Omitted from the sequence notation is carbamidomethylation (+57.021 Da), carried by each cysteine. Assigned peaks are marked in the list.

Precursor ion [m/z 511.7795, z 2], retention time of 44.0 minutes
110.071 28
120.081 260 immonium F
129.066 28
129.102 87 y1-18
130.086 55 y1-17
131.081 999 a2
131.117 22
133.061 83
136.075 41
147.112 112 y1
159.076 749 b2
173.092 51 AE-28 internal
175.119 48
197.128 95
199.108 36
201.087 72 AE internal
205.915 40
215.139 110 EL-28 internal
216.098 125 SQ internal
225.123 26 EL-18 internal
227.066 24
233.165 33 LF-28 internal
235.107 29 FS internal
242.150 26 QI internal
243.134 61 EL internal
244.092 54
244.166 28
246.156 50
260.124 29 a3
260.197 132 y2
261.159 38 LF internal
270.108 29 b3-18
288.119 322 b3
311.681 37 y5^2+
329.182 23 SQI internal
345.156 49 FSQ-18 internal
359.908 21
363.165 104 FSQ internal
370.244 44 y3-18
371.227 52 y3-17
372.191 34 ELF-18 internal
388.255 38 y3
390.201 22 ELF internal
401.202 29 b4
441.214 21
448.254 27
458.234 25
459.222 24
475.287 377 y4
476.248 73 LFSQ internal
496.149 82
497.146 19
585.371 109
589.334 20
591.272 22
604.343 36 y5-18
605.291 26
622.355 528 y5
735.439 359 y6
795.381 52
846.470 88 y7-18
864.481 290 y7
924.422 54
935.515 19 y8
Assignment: SAELFSQIK (0.99)
Molecular formula: C46H75N11O15; Mass error: +0.0 ppm; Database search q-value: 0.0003; Residues whose order the peaks leave open: none

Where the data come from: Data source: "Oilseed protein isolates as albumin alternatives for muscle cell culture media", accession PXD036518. Experimental condition: organism: Brassica napus; material: rapeseed protein isolate; extract: alkaline extraction, acid precipitation, soluble at pH 7.2, ultrafiltration 3 kDa. Peptides were generated by digestion with trypsin. The instrument was Orbitrap Exploris 480, and the fragmentation method was HCD.